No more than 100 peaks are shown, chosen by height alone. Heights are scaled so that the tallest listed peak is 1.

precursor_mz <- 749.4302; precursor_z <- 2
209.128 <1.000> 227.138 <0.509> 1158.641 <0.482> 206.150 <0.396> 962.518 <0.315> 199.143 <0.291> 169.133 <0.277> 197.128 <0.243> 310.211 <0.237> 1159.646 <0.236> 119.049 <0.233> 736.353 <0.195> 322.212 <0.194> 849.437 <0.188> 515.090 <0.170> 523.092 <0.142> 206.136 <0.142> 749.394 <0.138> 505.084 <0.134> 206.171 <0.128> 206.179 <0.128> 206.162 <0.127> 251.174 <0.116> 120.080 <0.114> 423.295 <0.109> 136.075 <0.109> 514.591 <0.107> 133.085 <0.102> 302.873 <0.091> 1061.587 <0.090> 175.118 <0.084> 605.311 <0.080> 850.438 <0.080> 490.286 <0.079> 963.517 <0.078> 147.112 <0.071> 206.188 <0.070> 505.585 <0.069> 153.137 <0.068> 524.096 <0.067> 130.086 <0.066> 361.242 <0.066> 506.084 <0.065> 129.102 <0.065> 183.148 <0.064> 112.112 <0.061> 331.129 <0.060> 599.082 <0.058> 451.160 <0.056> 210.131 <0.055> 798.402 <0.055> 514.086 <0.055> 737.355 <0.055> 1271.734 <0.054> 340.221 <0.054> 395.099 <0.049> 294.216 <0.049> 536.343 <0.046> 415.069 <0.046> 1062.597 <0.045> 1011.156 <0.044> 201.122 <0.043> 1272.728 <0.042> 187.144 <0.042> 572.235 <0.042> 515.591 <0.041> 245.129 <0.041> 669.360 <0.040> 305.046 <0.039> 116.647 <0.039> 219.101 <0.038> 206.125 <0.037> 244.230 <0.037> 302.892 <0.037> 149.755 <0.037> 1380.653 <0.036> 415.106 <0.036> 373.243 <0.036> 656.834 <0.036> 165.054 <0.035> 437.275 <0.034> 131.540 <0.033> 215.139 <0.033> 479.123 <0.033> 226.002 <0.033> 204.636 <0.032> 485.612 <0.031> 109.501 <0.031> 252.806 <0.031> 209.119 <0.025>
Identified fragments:
m/z 147.112: y1
m/z 361.242: y3
m/z 490.286: y4
m/z 605.311: y5
m/z 736.353: y6
m/z 849.437: y7
m/z 962.518: y8
m/z 1061.587: y9
m/z 1158.641: y10
m/z 1271.734: y11
m/z 227.138: b2
m/z 340.221: b3
m/z 437.275: b4
m/z 536.343: b5
m/z 129.102: y1-H2O
m/z 130.086: y1-NH3
m/z 209.128: b2-H2O
m/z 322.212: b3-H2O
m/z 112.112: a1
m/z 199.143: a2
m/z 169.133: PV-CO internal
m/z 187.144: TL-CO internal
m/z 197.128: PV internal
m/z 201.122: SL internal
m/z 215.139: TL internal
m/z 245.129: LM internal
m/z 310.211: LPV internal
m/z 423.295: LPVI internal
m/z 669.360: PVILMD internal
m/z 210.131: b2-H2O isotope
m/z 737.355: y6 isotope
m/z 850.438: y7 isotope
m/z 963.517: y8 isotope
m/z 1062.597: y9 isotope
m/z 1159.646: y10 isotope
m/z 1272.728: y11 isotope
What it could be:
  [Delta:H(2)C(2)]-ISLPVILMDETLK (prob. 85%)
Intensity explained: 58%
From protein: Sarcoplasmic/endoplasmic reticulum calcium ATPase 2 (Atp2a2, O55143)
Protein's organism: Mus musculus
Precursor neutral mass: 1496.846 Da
Order not shown by the fragments: I1-S2, T11-L12

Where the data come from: The analysed material came from Mus musculus. Heart lysates in RIPA buffer immunoprecipitated with anti-DBT, anti-MCCA or IgG on protein G beads; tryptic peptides analysed label-free by nanoLC C18 on Q Exactive HF, positive ESI, data-dependent acquisition. Recorded for this sample: genotype: wild type; treatment: anti-DBT antibody pull-down. enzyme=trypsin. The method of fragmentation was HCD.